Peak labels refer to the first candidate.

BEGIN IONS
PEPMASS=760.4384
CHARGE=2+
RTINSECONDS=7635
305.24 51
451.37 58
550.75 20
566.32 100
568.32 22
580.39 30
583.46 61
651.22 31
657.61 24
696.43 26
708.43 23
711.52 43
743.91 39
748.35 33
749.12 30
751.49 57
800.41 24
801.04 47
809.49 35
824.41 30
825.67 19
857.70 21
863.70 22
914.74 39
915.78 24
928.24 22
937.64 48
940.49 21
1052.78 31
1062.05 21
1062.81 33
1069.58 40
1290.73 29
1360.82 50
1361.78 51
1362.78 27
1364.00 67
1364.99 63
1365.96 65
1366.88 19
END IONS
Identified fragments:
y1 451.37
y2 580.39
b2 583.46
b3 696.43
y3 711.52
precursor-H2O^2+ 751.49
b4 809.49
y4 824.41
y5 937.64
b5 940.49
y6 1052.78
b6 1069.58
Best candidate: (tmtpro)-YDILMEK(tmtpro)
Confidence: 0.99
Theoretical neutral mass: 1518.8613 Da | Matched intensity: 32% | Protein: General transcription factor 3C polypeptide 1 (GTF3C1, Q12789) | Organism: Homo sapiens | Measured neutral mass: 1518.862 Da | Order not shown by the fragments: none

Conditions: Material from Homo sapiens was analysed. Peptides were produced with trypsin as the protease. Run on Orbitrap Fusion, fragmented with CID. Fragment masses are of low resolution, good to about 0.5 m/z.